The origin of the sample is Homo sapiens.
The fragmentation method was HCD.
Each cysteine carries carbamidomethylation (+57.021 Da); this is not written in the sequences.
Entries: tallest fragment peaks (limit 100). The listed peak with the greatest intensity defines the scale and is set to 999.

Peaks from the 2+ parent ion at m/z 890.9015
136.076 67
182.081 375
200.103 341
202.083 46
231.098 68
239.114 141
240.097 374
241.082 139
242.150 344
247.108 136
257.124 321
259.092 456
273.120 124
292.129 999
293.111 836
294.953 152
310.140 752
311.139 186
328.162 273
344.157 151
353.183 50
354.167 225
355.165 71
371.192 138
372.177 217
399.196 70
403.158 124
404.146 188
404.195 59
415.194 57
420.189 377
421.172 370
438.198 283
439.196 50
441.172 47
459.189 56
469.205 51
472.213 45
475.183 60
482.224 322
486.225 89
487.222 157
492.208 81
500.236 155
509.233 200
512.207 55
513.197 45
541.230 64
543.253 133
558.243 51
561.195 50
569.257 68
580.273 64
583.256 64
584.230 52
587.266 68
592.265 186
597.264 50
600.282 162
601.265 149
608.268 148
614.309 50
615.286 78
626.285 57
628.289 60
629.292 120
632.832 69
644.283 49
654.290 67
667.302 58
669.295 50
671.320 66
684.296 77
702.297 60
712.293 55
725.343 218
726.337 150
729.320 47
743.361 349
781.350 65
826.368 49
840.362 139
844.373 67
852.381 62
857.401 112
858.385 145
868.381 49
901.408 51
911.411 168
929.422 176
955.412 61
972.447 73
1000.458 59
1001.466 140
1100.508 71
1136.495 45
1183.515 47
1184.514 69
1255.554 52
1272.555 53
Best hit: EELQSGVDAANSAAQQY
Confidence: 99%
Modifications: none
Elemental formula: C73H113N21O31
Theoretical neutral mass: 1779.7911 Da
Matched intensity: 66%
Cleavages seen: 15 of 16
Protein match: Ras GTPase-activating-like protein IQGAP1 (IQGAP1, P46940)
Protein's organism: Homo sapiens
Neutral mass: 1779.788 Da
Residues whose order the peaks leave open: none
Identified fragments:
- 292.129: y2-H2O+
- 293.111: y2-NH3+
- 310.140: y2+
- 259.092: b2+
- 420.189: y3-H2O+
- 182.081: y1+
- 421.172: y3-NH3+
- 743.361: b7+
- 242.150: internal LQ
- 200.103: internal AQ
- 482.224: b4-H2O+
- 257.124: internal QQ
- 438.198: y3+
- 328.162: internal AQQ
- 354.167: b3-H2O+
- 725.343: b7-H2O+
- 372.177: b3+
- 509.233: y4+
- 929.422: b9+
- 911.411: b9-H2O+
- 500.236: b4+
- 344.157: internal AANS
- 726.337: b7-NH3+
- 858.385: b8+
- 241.082: b2-H2O+
- 371.192: internal ELQ
- 273.120: internal QSG
- 492.208: y4-NH3+
- 399.196: internal AAQQ
- 1184.514: b12-NH3+
- 569.257: b5-H2O+
- 231.098: a2+
- 587.266: b5+
- 136.076: immonium Y
- 781.350: y7+
- 580.273: y5+
- 852.381: y8+
- 1000.458: b10+
- 667.302: y6+
- 1255.554: b13-NH3+
- 353.183: internal ELQ-H2O
- 644.283: b6+
- 1183.515: b12-H2O+
- 202.083: internal NS